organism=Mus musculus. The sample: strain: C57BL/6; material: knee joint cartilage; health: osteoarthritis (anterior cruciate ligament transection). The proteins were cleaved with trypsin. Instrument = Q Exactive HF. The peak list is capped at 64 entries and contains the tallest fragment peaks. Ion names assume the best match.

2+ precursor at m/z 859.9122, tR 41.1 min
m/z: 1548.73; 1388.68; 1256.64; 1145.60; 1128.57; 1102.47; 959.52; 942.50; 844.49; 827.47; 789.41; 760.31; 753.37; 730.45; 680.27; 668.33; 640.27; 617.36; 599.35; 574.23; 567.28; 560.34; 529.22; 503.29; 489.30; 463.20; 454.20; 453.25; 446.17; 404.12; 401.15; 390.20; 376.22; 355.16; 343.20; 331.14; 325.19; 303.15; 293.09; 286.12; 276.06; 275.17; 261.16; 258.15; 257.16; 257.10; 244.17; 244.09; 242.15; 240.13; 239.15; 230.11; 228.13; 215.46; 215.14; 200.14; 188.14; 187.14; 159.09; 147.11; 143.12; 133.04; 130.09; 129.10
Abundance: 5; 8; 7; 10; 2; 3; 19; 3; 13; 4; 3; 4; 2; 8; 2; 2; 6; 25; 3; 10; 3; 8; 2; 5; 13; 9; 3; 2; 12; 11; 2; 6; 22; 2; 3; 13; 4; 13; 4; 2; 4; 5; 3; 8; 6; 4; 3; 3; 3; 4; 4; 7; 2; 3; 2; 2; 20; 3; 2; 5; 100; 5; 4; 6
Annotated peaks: 129.10 y1-H2O+, 130.09 y1-NH3+, 133.04 immonium C(cam), 143.12 a1+, 147.11 y1+, 159.09 immonium W, 187.14 int(LT-CO), 200.14 int(NL-CO), 215.14 int(LT), 228.13 int(NL), 230.11 int(TQ), 242.15 int(LGA), 244.09 int(DQ), 257.16 y2-H2O+, 275.17 y2+, 276.06 int(C[Carbamidomethyl]D), 303.15 a2+, 325.19 int(LTQ-H2O), 331.14 b2+, 343.20 int(LTQ), 376.22 y3+, 404.12 int(C[Carbamidomethyl]DQ), 446.17 b3+, 489.30 y4+, 560.34 y5+, 574.23 b4+, 599.35 y6-H2O+, 617.36 y6+, 730.45 y7+, 760.31 b5+, 827.47 y8-NH3+, 844.49 y8+, 942.50 y9-NH3+, 959.52 y9+, 1102.47 b8+, 1128.57 y10-NH3+, 1145.60 y10+, 1256.64 y11-NH3+, 1388.68 y12+
What it could be:
1. [Carbamidomethyl]-IC[Carbamidomethyl]DQWDNLGALTQK | good
PTMs: carbamidomethylation on the N-terminus and carbamidomethylation on C2; Molecular formula: C73H115N21O25S; Precursor mass error: +0.3 ppm; Share of listed intensity explained: 77%; Cleavages seen: 12 of 13; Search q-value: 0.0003; Precursor neutral mass: 1717.810 Da